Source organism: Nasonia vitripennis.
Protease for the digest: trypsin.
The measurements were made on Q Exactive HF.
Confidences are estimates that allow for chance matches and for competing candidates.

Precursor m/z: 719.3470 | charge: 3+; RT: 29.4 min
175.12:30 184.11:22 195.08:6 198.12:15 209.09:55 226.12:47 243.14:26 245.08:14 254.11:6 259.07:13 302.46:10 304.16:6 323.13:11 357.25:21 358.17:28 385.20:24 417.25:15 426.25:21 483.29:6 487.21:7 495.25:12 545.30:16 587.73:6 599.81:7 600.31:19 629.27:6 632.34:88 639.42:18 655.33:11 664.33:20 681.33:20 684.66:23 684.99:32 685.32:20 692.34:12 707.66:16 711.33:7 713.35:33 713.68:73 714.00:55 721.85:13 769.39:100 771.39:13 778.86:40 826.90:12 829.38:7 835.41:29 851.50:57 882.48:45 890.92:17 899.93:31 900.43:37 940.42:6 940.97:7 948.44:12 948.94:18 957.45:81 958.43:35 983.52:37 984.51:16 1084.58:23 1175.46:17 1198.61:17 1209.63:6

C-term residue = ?
R, arginine.

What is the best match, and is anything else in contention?
NKDELNDENTTLHSQIER
Estimated confidence: 99%

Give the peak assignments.
y(1) (175.12), y(2) (304.16), y(3) (417.25), y(4) (545.30), y(5) (632.34), y(6) (769.39), y(6)++ (385.20), y(7) (882.48), y(8) (983.52), y(9) (1084.58), y(10) (1198.61), y(10)++ (599.81), y(11)++ (664.33), y(12)++ (721.85), y(13)++ (778.86), y(14)++ (835.41), y(15)++ (899.93), y(16)++ (957.45), y(17)+++ (681.33), b(2) (243.14), b(3) (358.17), b(4) (487.21), b(5) (600.31), b(7) (829.38), y(11)-H2O++ (655.33), y(14)-NH3++ (826.90), y(15)-H2O++ (890.92), y(16)-H2O++ (948.44), y(16)-NH3++ (948.94), b(2)-NH3 (226.12), b(11)-NH3++ (629.27), b(12)-H2O++ (685.32), precursor-NH3+++ (713.68), int(DE) (245.08), y(15)++ M+1 (900.43)